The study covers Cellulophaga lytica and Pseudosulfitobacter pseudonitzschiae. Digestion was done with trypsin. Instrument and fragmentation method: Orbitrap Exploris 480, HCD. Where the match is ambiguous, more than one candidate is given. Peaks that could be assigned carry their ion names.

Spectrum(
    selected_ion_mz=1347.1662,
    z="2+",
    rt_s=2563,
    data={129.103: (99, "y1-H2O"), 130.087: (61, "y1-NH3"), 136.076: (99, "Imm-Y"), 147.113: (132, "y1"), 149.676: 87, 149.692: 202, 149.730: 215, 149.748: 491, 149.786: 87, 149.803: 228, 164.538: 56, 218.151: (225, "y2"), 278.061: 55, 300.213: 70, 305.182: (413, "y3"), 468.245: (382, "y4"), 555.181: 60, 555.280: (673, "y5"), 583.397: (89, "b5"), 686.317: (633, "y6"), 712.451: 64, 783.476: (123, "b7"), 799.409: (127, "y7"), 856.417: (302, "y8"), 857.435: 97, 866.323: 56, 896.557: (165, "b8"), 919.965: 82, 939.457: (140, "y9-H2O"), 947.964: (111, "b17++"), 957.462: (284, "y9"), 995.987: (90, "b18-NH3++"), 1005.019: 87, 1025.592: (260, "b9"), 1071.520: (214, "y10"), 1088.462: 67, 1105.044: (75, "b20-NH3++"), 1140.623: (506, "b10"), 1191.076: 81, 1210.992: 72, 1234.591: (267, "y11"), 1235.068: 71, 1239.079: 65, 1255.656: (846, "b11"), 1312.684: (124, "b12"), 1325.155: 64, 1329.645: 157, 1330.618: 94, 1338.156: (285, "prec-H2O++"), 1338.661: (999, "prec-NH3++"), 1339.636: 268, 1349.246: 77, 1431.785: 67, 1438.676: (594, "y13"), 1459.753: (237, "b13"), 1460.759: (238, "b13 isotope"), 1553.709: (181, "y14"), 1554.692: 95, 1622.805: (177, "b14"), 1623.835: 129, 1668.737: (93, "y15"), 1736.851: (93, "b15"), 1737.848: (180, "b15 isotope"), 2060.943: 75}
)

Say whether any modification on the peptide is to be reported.
Modifications to report: none.

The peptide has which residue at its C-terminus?
Lysine, symbol K.

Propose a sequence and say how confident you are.
ILSIREALEDDGFYNTGIMSYSAK
Conf.: almost certain, 99%

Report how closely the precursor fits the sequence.
Error in ppm: +4.6 (calculated m/z 1347.1600).

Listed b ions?
b5, b7, b8, b9, b10, b11, b12, b13, b14, b15 and b17.

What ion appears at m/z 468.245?
The peak at m/z 468.245 is y4: the last 4 residues (YSAK), charge 1+.

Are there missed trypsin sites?
The enzyme failed to cut after R5, giving a count of 1.